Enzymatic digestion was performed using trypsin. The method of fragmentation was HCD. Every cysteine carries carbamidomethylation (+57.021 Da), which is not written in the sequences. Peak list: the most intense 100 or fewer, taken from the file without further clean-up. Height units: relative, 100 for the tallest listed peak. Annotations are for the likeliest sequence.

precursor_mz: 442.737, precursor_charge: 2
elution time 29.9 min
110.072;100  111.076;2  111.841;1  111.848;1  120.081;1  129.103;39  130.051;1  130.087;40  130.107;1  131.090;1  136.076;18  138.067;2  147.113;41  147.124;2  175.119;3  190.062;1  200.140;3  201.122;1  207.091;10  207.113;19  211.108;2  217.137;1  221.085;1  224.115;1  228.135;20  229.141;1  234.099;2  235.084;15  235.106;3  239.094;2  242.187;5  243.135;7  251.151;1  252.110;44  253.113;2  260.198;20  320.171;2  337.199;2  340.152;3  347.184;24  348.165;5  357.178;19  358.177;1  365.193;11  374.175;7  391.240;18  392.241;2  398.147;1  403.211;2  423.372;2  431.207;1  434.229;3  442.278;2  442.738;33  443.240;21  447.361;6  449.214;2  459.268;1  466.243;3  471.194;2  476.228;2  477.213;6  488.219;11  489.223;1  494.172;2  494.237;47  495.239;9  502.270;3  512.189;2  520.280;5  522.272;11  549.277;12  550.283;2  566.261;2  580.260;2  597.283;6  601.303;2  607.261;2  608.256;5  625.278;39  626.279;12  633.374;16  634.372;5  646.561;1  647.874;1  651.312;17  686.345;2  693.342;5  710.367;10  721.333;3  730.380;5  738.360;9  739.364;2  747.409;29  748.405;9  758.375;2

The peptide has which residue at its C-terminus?
Lysine [K].

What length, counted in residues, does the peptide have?
7 residues long.

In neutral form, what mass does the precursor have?
Multiplying (m/z − 1.00728) by 2 gives a neutral mass of 883.459 Da.

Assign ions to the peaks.
147.113 (y1 +K), 260.198 (y2 +L), 391.240 (y3 +M), 520.280 (y4 +E), 747.409 (y6 +NL), 252.110 (b2 +HN), 365.193 (b3 +L), 494.237 (b4 +E), 625.278 (b5 +M), 738.360 (b6 +L), 129.103 (y1-18), 130.087 (y1-17), 242.187 (y2-18), 502.270 (y4-18), 730.380 (y6-17), 234.099 (b2-18), 235.084 (b2-17), 347.184 (b3-18), 348.165 (b3-17), 476.228 (b4-18), 477.213 (b4-17), 607.261 (b5-18), 608.256 (b5-17), 721.333 (b6-17), 224.115 (a2), 337.199 (a3), 466.243 (a4), 597.283 (a5), 710.367 (a6), 434.229 (prec-17^2+), 442.738 (prec^2+), 200.140 (internal NL-28), 228.135 (internal NL), 243.135 (internal LE), 357.178 (internal NLE), 374.175 (internal LEM), 488.219 (internal NLEM), 110.072 (immonium H), 111.076 (immonium H isotope), 130.107 (y1-18 isotope), 131.090 (y1-17 isotope), 229.141 (internal NL isotope), 253.113 (b2 isotope), 392.241 (y3 isotope), 443.240 (prec^2+ isotope), 489.223 (internal NLEM isotope), 495.239 (b4 isotope), 626.279 (b5 isotope), 739.364 (b6 isotope)

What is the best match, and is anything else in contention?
{"HNLEMLK": "99%"}